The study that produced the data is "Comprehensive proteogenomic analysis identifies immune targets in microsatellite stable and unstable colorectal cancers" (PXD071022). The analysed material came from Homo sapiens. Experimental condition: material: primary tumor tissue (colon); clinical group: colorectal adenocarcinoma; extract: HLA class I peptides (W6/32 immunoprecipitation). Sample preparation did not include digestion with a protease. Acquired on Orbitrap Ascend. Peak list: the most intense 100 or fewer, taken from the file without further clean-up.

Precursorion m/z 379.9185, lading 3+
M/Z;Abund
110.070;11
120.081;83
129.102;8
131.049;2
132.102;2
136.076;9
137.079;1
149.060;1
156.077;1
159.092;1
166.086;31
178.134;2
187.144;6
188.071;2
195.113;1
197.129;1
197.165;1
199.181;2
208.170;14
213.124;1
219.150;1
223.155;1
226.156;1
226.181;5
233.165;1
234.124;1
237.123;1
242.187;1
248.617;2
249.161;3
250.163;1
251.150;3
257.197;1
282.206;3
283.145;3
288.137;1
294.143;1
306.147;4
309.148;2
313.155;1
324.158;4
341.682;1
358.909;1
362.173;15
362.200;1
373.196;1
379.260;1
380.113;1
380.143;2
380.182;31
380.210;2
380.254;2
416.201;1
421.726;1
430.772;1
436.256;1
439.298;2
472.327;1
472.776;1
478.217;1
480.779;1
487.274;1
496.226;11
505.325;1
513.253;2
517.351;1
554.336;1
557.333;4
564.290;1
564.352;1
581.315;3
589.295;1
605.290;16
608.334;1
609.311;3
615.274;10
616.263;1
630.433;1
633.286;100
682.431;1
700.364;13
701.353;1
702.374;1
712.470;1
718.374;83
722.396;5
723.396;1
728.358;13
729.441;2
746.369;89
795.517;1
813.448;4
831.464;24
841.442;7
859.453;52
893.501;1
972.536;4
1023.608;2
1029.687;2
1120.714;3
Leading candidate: KTIIKKLFF
Confidence: 95%
Could also be: nothing close
PTMs: none
Monoisotopic mass: 1136.7322 Da
Error: +1.3 ppm
Cleavages seen: 6 of 8
Taxon: Homo sapiens
Residues the ladder does not order: T2-I3, K6-L7
Annotation: immonium F = 120.081; y1+ = 166.086; b4-NH3+ = 439.298; y5+ = 682.431; y6+ = 795.517; y8++ = 505.325; b2-NH3+ = 213.124; y4+ = 554.336; y2+ = 313.155